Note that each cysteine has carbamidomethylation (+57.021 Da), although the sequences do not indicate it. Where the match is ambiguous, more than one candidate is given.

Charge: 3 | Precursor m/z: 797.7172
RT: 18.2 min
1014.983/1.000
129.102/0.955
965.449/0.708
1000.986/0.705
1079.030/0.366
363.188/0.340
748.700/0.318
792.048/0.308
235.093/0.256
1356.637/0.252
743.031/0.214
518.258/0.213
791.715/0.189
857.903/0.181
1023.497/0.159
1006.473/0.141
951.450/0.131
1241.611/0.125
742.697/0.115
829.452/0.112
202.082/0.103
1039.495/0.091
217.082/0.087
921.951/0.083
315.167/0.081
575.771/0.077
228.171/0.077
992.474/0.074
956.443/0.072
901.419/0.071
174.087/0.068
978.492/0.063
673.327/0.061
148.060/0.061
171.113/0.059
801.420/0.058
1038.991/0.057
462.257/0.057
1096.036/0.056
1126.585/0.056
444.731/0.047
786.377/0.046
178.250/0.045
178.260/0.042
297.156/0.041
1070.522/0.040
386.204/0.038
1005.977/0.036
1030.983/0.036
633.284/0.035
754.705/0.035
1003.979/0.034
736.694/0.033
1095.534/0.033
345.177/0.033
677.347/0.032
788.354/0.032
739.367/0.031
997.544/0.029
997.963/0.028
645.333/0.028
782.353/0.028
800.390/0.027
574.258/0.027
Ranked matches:
1. NSLAVRSTPAEDDSRDSQVKSE (prob. 99%)
Modifications: none
Chemical formula: C95H159N31O41
Mass error: -0.5 ppm
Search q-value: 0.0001
Source protein: LIM domain and actin-binding protein 1 (LIMA1, Q9UHB6)
Organism: Homo sapiens
Observed mass: 2390.130 Da
Residues the ladder does not order: N1-S2, V5-T8, P9-A10, S14-R15
Explained peaks: 148.060: y1, 235.093: y2, 363.188: y3, 462.257: y4, 677.347: y6, 518.258: y9++, 575.771: y10++, 633.284: y11++, 1038.991: y19++, 1095.534: y20++, 202.082: b2, 315.167: b3, 386.204: b4, 829.452: b8, 997.544: b10, 1126.585: b11, 1241.611: b12, 1356.637: b13, 800.390: b15++, 857.903: b16++, 901.419: b17++, 965.449: b18++, 1014.983: b19++, 1079.030: b20++, 217.082: y2-H2O, 345.177: y3-H2O, 297.156: b3-H2O, 956.443: b18-H2O++, 1005.977: b19-H2O++, 1006.473: b19-NH3++, 1070.522: b20-NH3++, 174.087: a2, 791.715: precursor-H2O+++, 792.048: precursor-NH3+++, 171.113: internal AV, 228.171: internal VK, 1039.495: y19++ 13C, 1096.036: y20++ 13C

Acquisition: Sample: Homo sapiens. Sample details: material: cell lysate affinity pull-down; extract: anti-HA pull-down. Digestion: Glu-C. The measurements used Orbitrap Fusion Lumos as the mass spectrometer and HCD for fragmentation.